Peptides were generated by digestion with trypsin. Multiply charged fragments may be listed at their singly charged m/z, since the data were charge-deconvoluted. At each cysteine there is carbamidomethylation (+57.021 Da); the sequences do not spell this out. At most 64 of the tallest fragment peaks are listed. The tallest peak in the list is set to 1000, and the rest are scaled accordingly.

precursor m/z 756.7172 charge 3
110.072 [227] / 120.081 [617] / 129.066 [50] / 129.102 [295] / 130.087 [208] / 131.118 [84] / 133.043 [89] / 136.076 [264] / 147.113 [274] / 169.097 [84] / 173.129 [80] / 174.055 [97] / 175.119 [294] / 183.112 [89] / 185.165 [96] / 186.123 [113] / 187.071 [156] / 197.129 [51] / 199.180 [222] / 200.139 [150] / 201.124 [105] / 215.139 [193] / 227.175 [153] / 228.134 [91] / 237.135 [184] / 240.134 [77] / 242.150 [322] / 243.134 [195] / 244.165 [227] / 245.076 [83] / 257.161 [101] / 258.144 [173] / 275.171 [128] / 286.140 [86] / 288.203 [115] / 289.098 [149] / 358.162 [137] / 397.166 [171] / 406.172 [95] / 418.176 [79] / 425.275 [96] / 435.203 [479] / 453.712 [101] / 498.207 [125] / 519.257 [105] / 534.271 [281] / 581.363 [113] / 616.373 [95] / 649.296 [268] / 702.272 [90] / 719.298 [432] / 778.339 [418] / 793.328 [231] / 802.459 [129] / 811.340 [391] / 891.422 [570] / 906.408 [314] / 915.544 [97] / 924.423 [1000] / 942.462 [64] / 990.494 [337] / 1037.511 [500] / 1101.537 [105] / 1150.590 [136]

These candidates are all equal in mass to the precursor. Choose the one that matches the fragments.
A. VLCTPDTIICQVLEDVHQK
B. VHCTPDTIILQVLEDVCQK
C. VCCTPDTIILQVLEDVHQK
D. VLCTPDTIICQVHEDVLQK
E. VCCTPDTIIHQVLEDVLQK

Answer B: VHCTPDTIILQVLEDVCQK.

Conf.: secure
Fragment annotation:
m/z 147.113: y1
m/z 275.171: y2
m/z 435.203: y3
m/z 534.271: y4
m/z 649.296: y5
m/z 778.339: y6
m/z 891.422: y7
m/z 990.494: y8
m/z 237.135: b2
m/z 397.166: b3
m/z 811.340: b7
m/z 406.172: b7^2
m/z 924.423: b8
m/z 1037.511: b9
m/z 519.257: b9^2
m/z 1150.590: b10
m/z 129.102: y1-H2O
m/z 130.087: y1-NH3
m/z 257.161: y2-H2O
m/z 258.144: y2-NH3
m/z 418.176: y3-NH3
m/z 793.328: b7-H2O
m/z 906.408: b8-H2O
m/z 453.712: b8-H2O^2
m/z 197.129: int TI-H2O
m/z 199.180: int II-CO
m/z 200.139: int QV-CO
m/z 215.139: int TI
m/z 227.175: int II
m/z 228.134: int QV
m/z 242.150: int LQ
m/z 243.134: int LE
m/z 245.076: int ED
m/z 289.098: int CQ
m/z 358.162: int LED
m/z 110.072: immonium H
m/z 133.043: immonium C(cam)